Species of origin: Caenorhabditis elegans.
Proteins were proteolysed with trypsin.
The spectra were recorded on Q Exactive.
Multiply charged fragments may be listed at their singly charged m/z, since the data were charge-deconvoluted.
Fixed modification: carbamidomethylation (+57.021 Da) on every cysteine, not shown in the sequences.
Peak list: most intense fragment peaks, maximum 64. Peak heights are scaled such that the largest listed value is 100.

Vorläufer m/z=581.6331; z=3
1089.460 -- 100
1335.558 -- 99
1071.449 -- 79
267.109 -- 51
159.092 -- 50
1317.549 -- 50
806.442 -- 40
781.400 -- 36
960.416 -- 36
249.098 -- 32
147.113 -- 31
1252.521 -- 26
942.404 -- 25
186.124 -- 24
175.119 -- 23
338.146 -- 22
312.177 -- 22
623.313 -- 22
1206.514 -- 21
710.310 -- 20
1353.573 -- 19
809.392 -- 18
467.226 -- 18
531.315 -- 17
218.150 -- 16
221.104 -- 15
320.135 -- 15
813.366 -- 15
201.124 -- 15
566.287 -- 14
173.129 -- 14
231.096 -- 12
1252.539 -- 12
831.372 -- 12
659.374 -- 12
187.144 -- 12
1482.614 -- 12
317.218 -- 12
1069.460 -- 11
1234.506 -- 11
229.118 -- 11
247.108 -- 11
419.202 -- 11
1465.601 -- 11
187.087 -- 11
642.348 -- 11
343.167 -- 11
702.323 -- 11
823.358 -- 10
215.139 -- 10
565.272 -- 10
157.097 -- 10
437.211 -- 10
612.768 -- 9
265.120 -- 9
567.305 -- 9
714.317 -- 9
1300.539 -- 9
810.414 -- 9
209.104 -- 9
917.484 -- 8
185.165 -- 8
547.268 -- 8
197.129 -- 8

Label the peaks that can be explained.
147.113 (y1 +K) | 218.150 (y2 +A) | 317.218 (y3 +V) | 531.315 (y5 +DV) | 659.374 (y6 +Q) | 806.442 (y7 +F) | 201.124 (b2 +LS) | 467.226 (b4 +HE) | 623.313 (b6 +VG) | 809.392 (b7 +W) | 642.348 (y6-17) | 173.129 (a2) | 781.400 (a7) | 159.092 (imm W)

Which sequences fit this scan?
1) LSHEVGWQFQDVVAK, probability 99%